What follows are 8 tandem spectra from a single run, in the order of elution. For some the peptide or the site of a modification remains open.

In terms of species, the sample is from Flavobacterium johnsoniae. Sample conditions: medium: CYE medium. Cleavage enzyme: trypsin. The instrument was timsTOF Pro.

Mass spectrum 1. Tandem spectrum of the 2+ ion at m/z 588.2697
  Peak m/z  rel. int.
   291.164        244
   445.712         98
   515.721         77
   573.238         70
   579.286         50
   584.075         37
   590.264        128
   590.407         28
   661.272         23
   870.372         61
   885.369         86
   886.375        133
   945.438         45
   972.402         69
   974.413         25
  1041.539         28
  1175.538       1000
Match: ERYSSFDSGK - 60%
Observed mass: 1174.525 Da
Matched peaks:
291.164,y3
885.369,b7
972.402,b8
1175.538,p

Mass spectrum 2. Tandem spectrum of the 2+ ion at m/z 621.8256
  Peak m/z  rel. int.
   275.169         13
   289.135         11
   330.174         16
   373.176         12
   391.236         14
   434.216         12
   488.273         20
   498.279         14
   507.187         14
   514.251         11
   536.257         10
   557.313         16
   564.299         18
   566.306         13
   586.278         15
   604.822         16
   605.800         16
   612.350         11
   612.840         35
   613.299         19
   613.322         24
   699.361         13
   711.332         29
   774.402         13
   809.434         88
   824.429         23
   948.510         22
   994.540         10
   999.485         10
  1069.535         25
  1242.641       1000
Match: TFGIISHPDAGK - 90%
Calculated monoisotopic mass: 1241.6404 Da
Protein match: Peptide chain release factor 3 (prfC, A0A1M6S857)
Location: 12-23
Observed mass: 1241.637 Da
Matched peaks:
275.169,y3
711.332,y7
824.429,y8
994.540,y10
373.176,y4-NH3
613.322,p-NH3^2
1242.641,p

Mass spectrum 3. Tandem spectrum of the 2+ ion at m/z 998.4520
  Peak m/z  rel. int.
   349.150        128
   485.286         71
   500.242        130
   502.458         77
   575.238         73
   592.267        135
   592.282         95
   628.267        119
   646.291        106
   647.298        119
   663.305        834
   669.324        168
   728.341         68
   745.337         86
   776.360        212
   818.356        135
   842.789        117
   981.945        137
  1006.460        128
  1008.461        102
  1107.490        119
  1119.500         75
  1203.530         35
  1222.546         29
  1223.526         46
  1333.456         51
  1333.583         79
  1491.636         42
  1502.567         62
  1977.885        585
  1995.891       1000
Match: AVNTNYVDETNPGDLMDK - 90%
Calculated monoisotopic mass: 1994.8891 Da
Observed mass: 1994.889 Da
Matched peaks:
1119.500,y10
1333.583,y12
500.242,b5
663.305,b6
1107.490,b10
745.337,b7-NH3
1203.530,b11-H2O
1995.891,p

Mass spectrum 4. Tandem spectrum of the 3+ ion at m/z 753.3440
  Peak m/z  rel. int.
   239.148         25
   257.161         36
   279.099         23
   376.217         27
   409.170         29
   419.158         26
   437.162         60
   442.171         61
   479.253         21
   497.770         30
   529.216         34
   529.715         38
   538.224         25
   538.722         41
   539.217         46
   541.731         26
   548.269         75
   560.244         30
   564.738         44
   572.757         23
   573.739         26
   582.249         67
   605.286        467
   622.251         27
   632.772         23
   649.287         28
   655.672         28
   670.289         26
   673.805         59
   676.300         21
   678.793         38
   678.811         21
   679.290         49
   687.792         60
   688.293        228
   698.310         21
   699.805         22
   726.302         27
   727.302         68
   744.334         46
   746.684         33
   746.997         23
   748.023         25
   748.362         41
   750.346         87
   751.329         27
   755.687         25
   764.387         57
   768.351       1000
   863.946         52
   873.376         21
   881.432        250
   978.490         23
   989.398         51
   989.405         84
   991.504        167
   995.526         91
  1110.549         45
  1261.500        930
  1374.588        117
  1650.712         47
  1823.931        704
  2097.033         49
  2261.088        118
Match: FWRDYISDNSASYIYDDK - 60%
Observed mass: 2257.010 Da
Matched peaks:
605.286,b4
768.351,b5
881.432,b6
750.346,b5-H2O
751.329,b5-NH3
409.170,internal SASY
Likely also present: LDHSEGSFDSADLIYGGDTQK (3+, m/z 752.34): y3 376.217, y5 548.269, b5 582.249, b7 726.302, b8 873.376, b12 1261.500, b13 1374.588

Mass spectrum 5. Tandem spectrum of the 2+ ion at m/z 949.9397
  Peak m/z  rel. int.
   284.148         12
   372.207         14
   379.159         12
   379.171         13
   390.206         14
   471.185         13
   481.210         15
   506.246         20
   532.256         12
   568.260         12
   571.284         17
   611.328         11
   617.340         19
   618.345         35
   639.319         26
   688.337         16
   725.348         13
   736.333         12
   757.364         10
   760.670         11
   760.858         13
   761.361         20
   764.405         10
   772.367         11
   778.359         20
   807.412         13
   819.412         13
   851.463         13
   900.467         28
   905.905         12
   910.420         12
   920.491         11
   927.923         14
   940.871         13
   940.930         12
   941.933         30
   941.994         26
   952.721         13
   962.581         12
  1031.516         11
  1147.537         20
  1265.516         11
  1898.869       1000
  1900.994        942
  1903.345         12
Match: TNYFIDDEHFINQSR - 90%
Calculated monoisotopic mass: 1897.8595 Da
Protein match: Outer membrane receptor proteins, mostly Fe transport (SAMN05444388_102258, A0A1M5IUG1)
Location: 281-295
Observed mass: 1897.865 Da
Matched peaks:
390.206,y3
617.340,y5
764.405,y6
760.858,y12^2
379.159,b3
639.319,b5
736.333,b6-H2O
1265.516,b10-NH3
940.930,p-H2O^2
1898.869,p
761.361,y12^2 13C

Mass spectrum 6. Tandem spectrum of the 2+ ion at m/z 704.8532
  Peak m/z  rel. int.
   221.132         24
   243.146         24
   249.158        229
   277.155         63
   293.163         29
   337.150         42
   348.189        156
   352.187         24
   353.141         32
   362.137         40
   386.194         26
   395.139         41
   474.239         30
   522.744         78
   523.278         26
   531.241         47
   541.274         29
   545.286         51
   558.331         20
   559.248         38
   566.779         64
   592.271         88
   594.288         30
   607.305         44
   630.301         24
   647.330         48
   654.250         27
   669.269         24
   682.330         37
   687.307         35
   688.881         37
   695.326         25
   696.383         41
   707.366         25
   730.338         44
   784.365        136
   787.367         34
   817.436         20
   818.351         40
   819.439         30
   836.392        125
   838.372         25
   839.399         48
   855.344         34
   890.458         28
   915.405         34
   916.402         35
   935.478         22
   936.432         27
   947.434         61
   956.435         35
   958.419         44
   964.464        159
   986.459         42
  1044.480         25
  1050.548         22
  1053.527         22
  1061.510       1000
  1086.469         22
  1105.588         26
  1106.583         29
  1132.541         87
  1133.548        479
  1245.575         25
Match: YIAPQMIENAMK - 90%
Calculated monoisotopic mass: 1407.6890 Da
Observed mass: 1407.692 Da
Matched peaks:
592.271,y5
836.392,y7
964.464,y8
1061.510,y9
1132.541,y10
566.779,y10^2
277.155,b2
348.189,b3
817.436,b7
947.434,y8-NH3
1044.480,y9-NH3
522.744,y9-NH3^2
687.307,b6-NH3
1245.575,b11-NH3
249.158,a2

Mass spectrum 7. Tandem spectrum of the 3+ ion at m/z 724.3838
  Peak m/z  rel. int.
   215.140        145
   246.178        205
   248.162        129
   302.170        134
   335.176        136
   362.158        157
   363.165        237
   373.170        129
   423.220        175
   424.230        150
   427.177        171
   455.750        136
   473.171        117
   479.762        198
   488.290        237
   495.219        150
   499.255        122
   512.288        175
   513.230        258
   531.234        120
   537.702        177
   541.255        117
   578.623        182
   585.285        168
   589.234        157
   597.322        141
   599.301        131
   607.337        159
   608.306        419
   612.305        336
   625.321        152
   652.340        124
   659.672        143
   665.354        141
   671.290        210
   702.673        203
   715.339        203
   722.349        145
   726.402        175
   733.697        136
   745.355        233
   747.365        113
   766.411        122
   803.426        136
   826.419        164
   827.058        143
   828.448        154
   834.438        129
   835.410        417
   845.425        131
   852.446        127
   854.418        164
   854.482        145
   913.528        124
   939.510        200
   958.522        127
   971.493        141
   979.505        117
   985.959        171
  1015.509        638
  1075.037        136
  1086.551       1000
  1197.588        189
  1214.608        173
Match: TLSVQSEVLQAYQDFITTK - 90%
Calculated monoisotopic mass: 2170.1158 Da
Protein match: Outer membrane protein, cobalt-zinc-cadmium efflux system (SAMN05444388_10747, A0A1M5QJG1)
Location: 322-340
Observed mass: 2170.130 Da
Matched peaks:
248.162,y2
852.446,y7
1015.509,y8
1086.551,y9
1214.608,y10
215.140,b2
302.170,b3
834.438,y7-H2O
835.410,y7-NH3
499.255,y8-H2O^2
1197.588,y10-NH3
599.301,b6-NH3
939.510,b9-H2O
363.165,internal QAY

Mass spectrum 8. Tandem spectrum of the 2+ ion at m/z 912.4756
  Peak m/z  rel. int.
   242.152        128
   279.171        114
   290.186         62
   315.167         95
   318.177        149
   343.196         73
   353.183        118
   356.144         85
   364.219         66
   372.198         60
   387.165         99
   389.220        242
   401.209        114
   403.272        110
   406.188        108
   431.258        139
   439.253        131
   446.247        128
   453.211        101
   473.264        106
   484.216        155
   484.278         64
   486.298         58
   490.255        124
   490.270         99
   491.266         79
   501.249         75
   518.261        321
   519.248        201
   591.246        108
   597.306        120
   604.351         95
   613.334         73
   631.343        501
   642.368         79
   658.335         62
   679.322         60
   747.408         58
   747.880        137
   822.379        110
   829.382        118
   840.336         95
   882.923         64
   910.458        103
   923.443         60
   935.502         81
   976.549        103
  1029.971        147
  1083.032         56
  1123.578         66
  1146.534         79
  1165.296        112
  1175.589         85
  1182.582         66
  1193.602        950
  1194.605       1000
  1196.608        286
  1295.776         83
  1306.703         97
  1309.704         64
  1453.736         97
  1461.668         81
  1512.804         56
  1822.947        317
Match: EAIGFIPWYFNLPEK - 90%
Calculated monoisotopic mass: 1822.9294 Da
Protein match: Glycoside hydrolase (BKM63_19740, A0A1J7BND2)
Location: 302-316
Observed mass: 1822.937 Da
Matched peaks:
486.298,y4
747.408,y6
910.458,y7
1193.602,y9
597.306,y9^2
1306.703,y10
1453.736,y11
518.261,b5
631.343,b6
1175.589,y9-H2O
353.183,b4-H2O
613.334,b6-H2O
490.270,a5
242.152,internal AIG
389.220,internal AIGF
1194.605,y9 13C